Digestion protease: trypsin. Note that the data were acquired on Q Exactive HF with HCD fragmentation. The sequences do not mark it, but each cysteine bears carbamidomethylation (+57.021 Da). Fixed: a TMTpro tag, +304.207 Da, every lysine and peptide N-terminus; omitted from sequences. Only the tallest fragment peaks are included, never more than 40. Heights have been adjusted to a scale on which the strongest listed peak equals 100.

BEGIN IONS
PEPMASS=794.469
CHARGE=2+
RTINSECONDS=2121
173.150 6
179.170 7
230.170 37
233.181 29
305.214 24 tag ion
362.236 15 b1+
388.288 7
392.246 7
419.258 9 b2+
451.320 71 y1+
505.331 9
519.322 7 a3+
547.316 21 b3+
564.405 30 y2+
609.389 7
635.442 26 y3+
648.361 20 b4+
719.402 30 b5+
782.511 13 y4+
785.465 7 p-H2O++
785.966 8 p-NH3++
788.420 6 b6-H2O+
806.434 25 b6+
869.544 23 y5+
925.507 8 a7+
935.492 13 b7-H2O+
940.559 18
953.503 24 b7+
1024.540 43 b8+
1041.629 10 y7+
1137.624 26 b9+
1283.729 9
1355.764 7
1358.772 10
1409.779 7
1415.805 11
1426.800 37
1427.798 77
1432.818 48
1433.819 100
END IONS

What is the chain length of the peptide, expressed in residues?
The peptide is 10 residues long.

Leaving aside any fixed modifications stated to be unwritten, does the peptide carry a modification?
Modifications to report: none.

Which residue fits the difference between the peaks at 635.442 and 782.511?
A residue mass of 147.068, that of phenylalanine (F), matches the observed gap of 147.069.

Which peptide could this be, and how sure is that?
GGQTASFALK 0.99

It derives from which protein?
GTP-binding protein 1 (GTPBP1, O00178), residues 457 to 466.

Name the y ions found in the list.
y1, y2, y3, y4, y5 and y7.